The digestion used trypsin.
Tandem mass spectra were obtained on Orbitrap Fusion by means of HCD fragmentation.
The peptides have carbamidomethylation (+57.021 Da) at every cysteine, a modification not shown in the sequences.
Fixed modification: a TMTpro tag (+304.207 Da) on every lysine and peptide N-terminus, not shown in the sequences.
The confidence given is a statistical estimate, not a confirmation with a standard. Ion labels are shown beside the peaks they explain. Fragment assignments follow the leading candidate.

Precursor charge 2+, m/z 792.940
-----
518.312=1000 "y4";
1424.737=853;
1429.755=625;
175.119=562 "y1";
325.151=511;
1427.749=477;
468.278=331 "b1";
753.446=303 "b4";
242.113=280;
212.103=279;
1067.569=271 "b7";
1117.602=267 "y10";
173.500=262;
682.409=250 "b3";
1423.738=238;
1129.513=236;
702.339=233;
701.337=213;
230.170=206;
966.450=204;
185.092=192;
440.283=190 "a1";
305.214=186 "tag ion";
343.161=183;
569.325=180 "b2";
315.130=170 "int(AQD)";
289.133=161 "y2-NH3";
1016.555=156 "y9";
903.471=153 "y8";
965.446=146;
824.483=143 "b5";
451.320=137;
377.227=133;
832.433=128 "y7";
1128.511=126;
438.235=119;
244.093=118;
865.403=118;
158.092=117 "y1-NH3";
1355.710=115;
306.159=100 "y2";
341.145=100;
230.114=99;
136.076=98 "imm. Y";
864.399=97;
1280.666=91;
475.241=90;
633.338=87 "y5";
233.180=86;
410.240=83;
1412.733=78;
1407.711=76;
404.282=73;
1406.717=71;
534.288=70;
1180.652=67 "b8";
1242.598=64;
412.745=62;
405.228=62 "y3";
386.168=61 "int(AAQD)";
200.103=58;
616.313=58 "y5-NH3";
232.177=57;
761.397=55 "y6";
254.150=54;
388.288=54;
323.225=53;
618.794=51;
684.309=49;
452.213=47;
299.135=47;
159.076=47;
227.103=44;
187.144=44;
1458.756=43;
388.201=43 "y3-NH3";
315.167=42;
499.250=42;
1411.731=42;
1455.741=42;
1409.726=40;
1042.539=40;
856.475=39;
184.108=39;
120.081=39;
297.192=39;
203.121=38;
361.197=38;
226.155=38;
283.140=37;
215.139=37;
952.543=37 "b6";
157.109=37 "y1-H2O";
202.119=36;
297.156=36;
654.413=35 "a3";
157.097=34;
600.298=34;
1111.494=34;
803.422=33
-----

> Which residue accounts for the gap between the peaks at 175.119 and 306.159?
Gap: 131.040 | Match: methionine (M) | Residue mass: 131.040

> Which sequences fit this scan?
#1 YTLAAQDLVMR	0.99

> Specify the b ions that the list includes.
b1, b2, b3, b4, b5, b6, b7 and b8.

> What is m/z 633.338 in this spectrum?
That peak, m/z 633.338, is y5: the last 5 residues (DLVMR), charge 1+.

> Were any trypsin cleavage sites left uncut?
No site was missed.

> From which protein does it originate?
Protein phosphatase 1H (Ppm1h, Q5M821), residues 466 to 476.